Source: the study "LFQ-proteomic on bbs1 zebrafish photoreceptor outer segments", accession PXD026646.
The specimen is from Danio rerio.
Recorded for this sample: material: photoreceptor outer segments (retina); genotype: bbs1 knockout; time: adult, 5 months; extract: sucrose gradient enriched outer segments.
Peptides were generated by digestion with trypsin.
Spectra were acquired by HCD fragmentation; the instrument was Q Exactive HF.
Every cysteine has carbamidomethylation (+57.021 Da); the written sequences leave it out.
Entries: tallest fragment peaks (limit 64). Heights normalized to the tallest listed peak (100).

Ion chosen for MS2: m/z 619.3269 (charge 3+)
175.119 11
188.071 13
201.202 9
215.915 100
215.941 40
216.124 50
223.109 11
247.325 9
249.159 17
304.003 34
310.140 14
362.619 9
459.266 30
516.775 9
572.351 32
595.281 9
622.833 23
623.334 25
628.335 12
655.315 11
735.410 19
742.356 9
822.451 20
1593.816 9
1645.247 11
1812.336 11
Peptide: AANNGALPPDLSYIVNAR
Est. probability: 0.90
Monoisotopic mass: 1854.9588 Da
Backbone bonds with an ion: 6 of 17
Protein: Cytochrome c1, heme protein, mitochondrial (cyc1, Q3B7R0)
Fragment matches:
175.119 11 y1
188.071 13 ?
201.202 9 ?
215.915 100 ?
215.941 40 ?
216.124 50 ?
223.109 11 ?
247.325 9 ?
249.159 17 ?
304.003 34 ?
310.140 14 PPD internal
362.619 9 ?
459.266 30 y4
516.775 9 y9-H2O²⁺
572.351 32 y5
595.281 9 b7-NH3
622.833 23 y11²⁺
623.334 25 y11²⁺ isotope
628.335 12 ?
655.315 11 ?
735.410 19 y6
742.356 9 ?
822.451 20 y7
1593.816 9 ?
1645.247 11 ?
1812.336 11 ?